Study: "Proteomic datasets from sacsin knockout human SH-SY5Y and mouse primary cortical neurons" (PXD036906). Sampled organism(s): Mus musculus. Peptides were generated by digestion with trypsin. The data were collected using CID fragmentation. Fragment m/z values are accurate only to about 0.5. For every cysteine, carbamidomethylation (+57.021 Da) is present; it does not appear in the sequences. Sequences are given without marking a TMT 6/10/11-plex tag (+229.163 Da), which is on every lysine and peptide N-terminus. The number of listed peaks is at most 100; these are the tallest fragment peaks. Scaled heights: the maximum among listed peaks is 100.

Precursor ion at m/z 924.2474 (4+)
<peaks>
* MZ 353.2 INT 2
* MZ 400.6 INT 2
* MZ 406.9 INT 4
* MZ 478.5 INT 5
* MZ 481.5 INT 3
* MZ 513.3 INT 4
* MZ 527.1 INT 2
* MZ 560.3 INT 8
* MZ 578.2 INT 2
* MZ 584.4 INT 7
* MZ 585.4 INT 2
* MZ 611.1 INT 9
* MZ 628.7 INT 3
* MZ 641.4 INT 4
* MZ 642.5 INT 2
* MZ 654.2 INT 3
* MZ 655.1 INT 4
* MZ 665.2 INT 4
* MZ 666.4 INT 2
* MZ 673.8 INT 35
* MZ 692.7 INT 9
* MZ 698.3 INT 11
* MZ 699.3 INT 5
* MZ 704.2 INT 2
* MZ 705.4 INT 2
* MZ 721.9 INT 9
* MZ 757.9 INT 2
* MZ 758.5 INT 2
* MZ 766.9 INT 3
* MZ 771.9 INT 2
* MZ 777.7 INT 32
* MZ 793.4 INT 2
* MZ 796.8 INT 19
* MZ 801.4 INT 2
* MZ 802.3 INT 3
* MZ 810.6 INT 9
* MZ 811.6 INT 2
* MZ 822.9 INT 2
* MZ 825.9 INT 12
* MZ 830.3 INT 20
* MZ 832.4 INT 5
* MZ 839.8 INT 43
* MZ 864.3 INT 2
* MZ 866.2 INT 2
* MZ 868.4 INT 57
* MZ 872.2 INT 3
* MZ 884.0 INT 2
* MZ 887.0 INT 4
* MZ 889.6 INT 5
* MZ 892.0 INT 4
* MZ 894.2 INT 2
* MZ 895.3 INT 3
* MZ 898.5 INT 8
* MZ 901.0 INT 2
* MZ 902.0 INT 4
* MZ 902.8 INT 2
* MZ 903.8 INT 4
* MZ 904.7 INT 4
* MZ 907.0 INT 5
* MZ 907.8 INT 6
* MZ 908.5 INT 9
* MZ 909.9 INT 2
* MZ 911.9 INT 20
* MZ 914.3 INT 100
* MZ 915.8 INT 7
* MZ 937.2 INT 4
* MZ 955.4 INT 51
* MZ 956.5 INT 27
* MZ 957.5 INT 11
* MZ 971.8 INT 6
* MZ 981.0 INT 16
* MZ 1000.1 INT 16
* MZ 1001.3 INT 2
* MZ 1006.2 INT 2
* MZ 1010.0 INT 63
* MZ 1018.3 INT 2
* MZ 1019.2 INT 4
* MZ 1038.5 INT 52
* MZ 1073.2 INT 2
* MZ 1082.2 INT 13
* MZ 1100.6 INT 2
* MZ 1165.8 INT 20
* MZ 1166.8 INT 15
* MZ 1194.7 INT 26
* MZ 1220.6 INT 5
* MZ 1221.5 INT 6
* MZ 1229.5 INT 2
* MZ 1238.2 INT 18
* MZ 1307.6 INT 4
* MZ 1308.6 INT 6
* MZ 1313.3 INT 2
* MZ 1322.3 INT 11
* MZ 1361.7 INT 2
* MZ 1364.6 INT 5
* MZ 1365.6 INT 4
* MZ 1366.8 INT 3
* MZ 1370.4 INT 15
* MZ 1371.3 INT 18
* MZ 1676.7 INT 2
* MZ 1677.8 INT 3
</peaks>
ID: VALAGGPCPPASGPASGPVSGPPVERPPLATDEK
Estimated probability: 99%
Formula: C157[13C]8H267N41[15N]2O50S; Error: +0.1 ppm; Explained intensity: 65%; Organism: Mus musculus; Neutral mass: 3692.960 Da
Ion assignments: b3 = 513.3 | b4 = 584.4 | b4 iso1 = 585.4 | b11 2+ = 611.1 | b5 = 641.4 | b5 iso1 = 642.5 | y17 3+ = 673.8 | y18 3+ or y10 2+ = 692.7 | b6 = 698.3 | b6 iso1 = 699.3 | y21 3+ = 777.7 | y22 3+ = 796.8 | b16 2+ = 810.6 | y23 3+ = 825.9 | y13 2+ = 839.8 | y14 2+ = 868.4 | y15 2+ = 911.9 | y26 3+ = 914.3 | b8 = 955.4 | b8 iso1 = 956.5 | b20 2+ = 981.0 | b21-H2O 2+ = 1000.1 | y17 2+ = 1010.0 | y18 2+ = 1038.5 | y21 2+ = 1165.8 | b12 = 1307.6 | b13 = 1364.6 | b13 iso1 = 1365.6 | y26 2+ = 1370.4